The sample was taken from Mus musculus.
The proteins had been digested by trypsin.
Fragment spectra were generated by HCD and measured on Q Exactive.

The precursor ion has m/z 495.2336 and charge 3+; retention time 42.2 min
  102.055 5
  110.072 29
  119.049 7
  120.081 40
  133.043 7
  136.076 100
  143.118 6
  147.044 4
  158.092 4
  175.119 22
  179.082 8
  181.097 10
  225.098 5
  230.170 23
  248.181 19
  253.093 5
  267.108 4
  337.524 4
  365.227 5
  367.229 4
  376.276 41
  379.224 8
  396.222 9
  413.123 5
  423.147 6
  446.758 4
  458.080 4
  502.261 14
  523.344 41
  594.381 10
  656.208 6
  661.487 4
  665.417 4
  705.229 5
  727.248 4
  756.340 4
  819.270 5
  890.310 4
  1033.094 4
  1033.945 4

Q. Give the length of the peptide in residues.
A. It has 10 residues.

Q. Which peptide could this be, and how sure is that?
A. YC[+57.0215]DHENAAFK[+229.1629]
Estimated confidence: high

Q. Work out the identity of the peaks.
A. 136.076 imm(Y), 376.276 y1, 523.344 y2, 120.081 imm(F), 110.072 imm(H), 230.170 whole tag, 594.381 y3, 133.043 imm(C(cam)), 102.055 imm(E), 819.270 b6, 253.093 internal DH, 413.123 internal C[+57.0215]DH, 705.229 b5, 225.098 internal DH-CO, 890.310 b7, 665.417 y4, 267.108 internal HE